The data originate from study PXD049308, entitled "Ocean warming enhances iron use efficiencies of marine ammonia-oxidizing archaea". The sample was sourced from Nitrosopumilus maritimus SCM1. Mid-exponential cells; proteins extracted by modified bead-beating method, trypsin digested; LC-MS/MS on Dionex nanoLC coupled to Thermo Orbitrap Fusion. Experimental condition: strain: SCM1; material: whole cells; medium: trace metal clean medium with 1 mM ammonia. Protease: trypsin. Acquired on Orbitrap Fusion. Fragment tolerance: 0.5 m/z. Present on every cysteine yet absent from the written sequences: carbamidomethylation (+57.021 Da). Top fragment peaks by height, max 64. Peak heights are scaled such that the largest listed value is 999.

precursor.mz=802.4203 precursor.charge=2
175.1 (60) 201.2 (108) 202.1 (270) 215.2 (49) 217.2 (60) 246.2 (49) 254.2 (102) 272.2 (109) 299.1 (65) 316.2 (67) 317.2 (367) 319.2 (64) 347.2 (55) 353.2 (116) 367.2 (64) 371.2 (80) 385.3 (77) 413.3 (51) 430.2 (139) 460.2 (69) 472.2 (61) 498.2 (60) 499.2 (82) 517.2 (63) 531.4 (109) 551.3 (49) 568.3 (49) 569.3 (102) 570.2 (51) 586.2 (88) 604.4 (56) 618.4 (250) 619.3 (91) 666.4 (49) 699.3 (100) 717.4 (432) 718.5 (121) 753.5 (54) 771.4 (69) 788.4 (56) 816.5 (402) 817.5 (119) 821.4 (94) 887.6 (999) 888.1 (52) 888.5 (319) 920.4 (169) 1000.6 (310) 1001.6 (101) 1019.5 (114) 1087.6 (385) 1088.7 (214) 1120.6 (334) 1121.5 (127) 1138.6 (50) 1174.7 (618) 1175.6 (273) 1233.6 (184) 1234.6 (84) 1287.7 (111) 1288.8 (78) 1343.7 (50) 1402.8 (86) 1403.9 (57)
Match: NSDLSSIAVVSALGDR
Match confidence: 0.99
Modified residues: none | Molecular formula: C66H114N20O26 | Precursor mass error: +2.9 ppm | Matched intensity: 68% | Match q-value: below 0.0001 | Protein match: Phosphoesterase DHHA1 (Nmar_1509, A9A4V1) | Species: Nitrosopumilus maritimus | Precursor neutral mass: 1602.826 Da | Residues whose order the peaks leave open: N1-S2, G14-D15
What each peak is:
ion	m/z
y9	887.6
y12	1174.7
y7 or b7	717.4
y8	816.5
y11	1087.6
b3	317.2
y10	1000.6
y12 isotope	1175.6
b2	202.1
y6	618.4
y11 isotope	1088.7
b4	430.2
y8 isotope	817.5
y13	1287.7
y2-H2O	272.2
y5	531.4
y10 isotope	1001.6
b7-H2O	699.3
y6 isotope	619.3
b6-H2O	586.2
y14	1402.8
b5-H2O	499.2
y13 isotope	1288.8
y4	460.2
b8-NH3	771.4
b3-H2O	299.1
b5	517.2
y1	175.1
y14 isotope	1403.9
b6	604.4
b8	788.4
y3	347.2
b4-NH3	413.3